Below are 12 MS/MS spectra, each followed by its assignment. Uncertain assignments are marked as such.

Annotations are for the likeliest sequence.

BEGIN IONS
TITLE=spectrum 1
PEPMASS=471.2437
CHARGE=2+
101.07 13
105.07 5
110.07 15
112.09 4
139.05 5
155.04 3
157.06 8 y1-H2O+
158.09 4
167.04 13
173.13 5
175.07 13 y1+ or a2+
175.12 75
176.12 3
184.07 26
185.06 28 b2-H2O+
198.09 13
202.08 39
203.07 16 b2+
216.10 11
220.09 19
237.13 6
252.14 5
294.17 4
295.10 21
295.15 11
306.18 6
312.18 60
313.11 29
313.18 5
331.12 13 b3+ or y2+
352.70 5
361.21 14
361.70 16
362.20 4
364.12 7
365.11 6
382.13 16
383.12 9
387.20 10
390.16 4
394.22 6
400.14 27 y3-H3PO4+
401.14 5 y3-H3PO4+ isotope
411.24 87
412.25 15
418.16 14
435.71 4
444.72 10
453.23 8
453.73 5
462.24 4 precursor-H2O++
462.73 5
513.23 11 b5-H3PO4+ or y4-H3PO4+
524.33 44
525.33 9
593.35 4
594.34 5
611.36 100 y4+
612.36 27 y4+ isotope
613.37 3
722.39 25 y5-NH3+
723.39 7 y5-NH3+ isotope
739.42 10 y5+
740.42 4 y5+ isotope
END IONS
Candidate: MAKIS(+79.97)RR (confidence 95%)
Molecular formula: C35H69N14O12PS | Stretches of unproven order: M1-A2, I4-R7

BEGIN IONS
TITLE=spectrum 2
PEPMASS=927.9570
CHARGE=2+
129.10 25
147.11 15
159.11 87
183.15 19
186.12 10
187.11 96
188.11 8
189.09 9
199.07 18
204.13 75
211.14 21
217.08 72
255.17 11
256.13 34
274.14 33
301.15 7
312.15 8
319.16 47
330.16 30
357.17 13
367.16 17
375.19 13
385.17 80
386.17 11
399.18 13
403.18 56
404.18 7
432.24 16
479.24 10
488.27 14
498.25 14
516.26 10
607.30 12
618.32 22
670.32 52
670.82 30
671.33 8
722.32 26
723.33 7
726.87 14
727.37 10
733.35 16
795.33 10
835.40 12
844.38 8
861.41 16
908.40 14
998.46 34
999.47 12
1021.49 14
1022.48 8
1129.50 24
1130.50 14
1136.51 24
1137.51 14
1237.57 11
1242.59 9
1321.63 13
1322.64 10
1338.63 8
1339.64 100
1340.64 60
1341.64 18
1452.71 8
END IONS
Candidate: unassigned

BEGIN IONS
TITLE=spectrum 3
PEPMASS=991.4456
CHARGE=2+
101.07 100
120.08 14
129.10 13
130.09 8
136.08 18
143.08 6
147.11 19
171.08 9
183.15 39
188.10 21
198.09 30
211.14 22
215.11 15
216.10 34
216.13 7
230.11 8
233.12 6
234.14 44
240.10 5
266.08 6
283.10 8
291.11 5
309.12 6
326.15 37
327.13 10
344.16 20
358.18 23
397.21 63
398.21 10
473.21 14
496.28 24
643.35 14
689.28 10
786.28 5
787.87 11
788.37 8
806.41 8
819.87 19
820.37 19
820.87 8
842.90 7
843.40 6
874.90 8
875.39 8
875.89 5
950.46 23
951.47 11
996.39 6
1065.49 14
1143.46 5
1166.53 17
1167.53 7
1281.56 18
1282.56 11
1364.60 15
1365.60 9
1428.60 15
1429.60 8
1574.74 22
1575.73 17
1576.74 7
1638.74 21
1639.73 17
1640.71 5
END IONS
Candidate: no peptide assigned

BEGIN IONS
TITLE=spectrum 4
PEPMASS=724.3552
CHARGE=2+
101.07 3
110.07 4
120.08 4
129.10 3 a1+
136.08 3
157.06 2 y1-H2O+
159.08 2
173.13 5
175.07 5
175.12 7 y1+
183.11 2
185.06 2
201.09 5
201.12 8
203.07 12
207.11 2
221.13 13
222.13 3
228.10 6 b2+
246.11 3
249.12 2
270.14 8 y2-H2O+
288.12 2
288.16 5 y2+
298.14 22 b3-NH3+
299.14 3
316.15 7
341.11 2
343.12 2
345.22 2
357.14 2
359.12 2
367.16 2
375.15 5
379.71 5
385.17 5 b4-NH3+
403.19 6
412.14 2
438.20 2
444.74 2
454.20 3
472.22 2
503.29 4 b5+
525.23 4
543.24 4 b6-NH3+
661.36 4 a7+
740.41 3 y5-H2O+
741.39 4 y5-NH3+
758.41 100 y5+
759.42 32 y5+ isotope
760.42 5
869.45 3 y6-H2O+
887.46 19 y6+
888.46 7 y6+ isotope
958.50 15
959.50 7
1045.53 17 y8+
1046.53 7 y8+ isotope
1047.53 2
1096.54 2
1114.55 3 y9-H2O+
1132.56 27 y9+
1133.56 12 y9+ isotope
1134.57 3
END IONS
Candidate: RASSTGEY(+79.97)KVLR picked at isotope +1 (confidence 99%)
Molecular formula: C58H100N19O22P | Stretches of unproven order: R1-A2, Y8-V10

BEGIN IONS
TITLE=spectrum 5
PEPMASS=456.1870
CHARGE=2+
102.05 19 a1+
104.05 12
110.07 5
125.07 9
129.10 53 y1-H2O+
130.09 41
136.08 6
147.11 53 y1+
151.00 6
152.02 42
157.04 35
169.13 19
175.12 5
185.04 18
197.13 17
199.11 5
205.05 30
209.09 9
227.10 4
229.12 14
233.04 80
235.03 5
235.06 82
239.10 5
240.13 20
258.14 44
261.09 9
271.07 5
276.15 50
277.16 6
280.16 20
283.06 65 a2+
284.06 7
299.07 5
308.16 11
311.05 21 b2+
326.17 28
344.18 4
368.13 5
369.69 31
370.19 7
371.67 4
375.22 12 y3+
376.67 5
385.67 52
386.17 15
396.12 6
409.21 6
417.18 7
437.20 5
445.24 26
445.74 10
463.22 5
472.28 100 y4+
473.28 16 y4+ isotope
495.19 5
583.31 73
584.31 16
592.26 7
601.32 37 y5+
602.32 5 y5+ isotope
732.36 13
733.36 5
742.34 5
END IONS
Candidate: ET(+79.97)EPIDK (confidence 90%)
Molecular formula: C35H59N8O18P | Stretches of unproven order: E1-T2, I5-D6

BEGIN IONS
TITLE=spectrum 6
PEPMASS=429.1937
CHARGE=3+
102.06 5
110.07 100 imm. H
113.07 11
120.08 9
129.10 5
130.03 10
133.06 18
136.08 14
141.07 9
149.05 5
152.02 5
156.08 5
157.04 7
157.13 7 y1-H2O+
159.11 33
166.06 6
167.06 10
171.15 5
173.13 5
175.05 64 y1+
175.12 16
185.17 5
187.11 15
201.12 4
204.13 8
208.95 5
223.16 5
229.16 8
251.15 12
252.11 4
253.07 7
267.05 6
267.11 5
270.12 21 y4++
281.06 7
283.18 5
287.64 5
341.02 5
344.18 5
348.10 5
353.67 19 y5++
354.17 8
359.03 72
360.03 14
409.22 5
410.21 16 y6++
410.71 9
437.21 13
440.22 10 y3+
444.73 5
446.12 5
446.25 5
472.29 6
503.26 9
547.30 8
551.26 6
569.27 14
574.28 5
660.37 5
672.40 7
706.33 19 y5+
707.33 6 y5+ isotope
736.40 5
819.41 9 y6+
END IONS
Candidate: QT(+79.97)RIS(+79.97)VHQR picked at isotope +1 (confidence 85%) or Q(+0.98)T(+79.97)RIS(+79.97)VHQR (confidence 10%)
Molecular formula: C46H83N19O20P2 | Stretches of unproven order: Q1-R3, H7-Q8

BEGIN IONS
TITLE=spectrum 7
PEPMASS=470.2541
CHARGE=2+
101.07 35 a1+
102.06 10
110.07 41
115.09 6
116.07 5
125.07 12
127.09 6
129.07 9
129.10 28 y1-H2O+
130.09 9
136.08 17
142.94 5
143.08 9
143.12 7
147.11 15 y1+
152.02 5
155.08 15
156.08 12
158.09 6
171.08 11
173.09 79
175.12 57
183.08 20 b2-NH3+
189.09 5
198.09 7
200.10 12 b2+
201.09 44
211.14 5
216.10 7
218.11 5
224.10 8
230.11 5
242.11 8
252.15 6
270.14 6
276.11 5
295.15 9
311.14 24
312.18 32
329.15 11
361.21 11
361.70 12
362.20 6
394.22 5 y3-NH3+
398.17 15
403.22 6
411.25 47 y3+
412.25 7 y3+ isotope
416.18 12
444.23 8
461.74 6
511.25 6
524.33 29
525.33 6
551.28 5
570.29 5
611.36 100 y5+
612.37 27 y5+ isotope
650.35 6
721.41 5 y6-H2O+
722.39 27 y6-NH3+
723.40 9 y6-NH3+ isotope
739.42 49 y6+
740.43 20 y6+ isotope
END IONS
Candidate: KAKISS(+79.97)PK picked at isotope +1 (confidence 70%) or KAKIS(+79.97)SPK picked at isotope +1 (confidence 10%) or KAKISPS(+79.97)K picked at isotope +1 (confidence 5%)

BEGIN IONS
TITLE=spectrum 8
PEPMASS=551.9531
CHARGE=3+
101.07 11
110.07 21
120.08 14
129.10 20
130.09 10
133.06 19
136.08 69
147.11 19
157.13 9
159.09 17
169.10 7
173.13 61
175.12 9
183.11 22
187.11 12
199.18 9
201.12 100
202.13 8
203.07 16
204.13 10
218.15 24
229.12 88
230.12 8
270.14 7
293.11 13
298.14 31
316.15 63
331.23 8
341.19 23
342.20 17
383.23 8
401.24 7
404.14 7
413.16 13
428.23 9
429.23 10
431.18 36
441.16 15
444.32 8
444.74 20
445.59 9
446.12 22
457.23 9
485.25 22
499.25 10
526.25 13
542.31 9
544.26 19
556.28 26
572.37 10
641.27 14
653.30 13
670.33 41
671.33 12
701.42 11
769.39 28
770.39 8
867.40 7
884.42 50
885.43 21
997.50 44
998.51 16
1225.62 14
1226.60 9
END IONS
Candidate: not identified

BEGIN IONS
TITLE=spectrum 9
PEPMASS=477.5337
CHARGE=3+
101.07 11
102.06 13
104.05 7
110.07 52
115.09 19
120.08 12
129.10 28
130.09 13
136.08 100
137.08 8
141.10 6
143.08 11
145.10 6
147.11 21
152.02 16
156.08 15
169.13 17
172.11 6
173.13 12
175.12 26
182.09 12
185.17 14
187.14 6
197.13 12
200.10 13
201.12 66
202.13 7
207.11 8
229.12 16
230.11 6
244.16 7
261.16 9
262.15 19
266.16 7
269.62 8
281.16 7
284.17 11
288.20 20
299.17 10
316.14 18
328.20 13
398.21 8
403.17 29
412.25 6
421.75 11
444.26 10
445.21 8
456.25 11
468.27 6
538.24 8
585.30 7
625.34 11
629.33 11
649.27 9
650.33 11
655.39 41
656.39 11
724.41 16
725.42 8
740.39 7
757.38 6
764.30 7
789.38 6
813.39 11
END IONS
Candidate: no peptide assigned

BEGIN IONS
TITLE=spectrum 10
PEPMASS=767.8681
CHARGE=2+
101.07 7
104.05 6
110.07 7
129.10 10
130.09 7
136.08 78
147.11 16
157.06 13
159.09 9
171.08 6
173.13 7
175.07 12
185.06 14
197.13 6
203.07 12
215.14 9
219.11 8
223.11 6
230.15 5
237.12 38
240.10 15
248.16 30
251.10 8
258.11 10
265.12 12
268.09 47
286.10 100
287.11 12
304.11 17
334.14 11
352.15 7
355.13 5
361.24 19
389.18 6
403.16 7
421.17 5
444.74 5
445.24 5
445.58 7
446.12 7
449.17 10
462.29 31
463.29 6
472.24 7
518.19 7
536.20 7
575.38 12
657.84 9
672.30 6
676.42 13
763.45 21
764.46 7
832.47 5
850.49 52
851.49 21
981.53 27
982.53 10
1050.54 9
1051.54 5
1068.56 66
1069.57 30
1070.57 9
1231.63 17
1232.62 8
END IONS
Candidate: no peptide assigned

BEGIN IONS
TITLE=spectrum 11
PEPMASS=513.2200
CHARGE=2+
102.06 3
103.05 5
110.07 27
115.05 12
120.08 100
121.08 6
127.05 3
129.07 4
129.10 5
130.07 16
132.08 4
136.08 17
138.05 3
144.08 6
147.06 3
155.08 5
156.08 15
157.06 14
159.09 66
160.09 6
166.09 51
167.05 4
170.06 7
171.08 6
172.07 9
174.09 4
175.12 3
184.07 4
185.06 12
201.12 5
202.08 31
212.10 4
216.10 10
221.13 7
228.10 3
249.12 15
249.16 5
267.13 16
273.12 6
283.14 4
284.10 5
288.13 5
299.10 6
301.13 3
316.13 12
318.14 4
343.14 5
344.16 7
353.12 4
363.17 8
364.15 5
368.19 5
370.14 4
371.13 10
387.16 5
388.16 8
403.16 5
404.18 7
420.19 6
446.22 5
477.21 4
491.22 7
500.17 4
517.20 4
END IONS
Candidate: none found

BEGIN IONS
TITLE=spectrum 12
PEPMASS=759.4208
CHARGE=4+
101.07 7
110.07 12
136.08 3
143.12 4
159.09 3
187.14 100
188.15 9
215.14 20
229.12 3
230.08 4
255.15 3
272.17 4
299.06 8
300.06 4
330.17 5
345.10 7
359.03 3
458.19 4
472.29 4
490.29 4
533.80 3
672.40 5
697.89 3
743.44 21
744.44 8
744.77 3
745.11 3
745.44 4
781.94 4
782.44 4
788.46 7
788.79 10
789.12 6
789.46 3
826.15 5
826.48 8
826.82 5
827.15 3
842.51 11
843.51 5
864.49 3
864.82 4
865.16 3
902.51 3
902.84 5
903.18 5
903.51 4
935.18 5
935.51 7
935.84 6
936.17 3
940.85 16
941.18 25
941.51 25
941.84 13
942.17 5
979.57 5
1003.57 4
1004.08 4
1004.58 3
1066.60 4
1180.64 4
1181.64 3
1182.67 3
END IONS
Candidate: unassigned

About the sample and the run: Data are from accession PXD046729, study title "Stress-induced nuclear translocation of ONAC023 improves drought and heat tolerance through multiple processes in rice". Species sampled: Oryza sativa. The study asks how the rice NAC transcription factor ONAC023 is moved into the nucleus under drought and heat stress. Anti-FLAG immunoprecipitation followed by mass spectrometry was done on seedlings of a line overexpressing FLAG-tagged ONAC023 and on wild-type seedlings, after drought or heat stress, in two repeats, to find interacting proteins. MS/MS acquired on LTQ Orbitrap Velos. Fragment m/z values are accurate only to about 0.5.